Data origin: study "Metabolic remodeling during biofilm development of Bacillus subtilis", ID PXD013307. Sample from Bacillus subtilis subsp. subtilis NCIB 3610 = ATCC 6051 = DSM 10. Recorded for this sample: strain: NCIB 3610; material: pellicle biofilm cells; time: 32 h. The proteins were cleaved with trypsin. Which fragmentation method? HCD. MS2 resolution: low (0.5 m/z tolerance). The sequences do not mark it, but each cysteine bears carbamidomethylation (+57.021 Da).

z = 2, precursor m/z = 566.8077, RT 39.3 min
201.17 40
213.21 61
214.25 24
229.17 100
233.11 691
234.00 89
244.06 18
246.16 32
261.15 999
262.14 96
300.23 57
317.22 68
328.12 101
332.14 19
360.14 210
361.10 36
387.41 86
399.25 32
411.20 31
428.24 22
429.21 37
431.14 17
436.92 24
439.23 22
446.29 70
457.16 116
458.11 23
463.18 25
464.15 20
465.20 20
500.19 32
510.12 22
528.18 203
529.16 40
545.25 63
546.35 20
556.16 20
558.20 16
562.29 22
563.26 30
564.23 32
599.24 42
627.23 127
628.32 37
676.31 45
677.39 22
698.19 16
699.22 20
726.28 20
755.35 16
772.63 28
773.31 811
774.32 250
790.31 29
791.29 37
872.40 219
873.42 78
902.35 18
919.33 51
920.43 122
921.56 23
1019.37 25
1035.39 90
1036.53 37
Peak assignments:
261.15	b2
773.31	y7
233.11	a2
774.32	y7 iso1
872.40	y8
360.14	b3
528.18	y5-NH3
457.16	b4
229.17	y2-NH3
1035.39	y9
387.41	y7++
873.42	y8 iso1
446.29	y4
317.22	y3
545.25	y5
300.23	y3-NH3
676.31	y6
529.16	y5-NH3 iso1
1036.53	y9 iso1
361.10	b3 iso1
246.16	y2
458.11	b4 iso1
677.39	y6 iso1
439.23	b4-H2O
546.35	y5 iso1
332.14	a3
755.35	y7-H2O
Rank 1: PYVPMVEAVK (99%)
Modifications: none | Precursor mass error: +0.9 ppm | Cleavages seen: 8 of 9 | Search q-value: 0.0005 | Species: Bacillus subtilis | Residues whose order the peaks leave open: V9-K10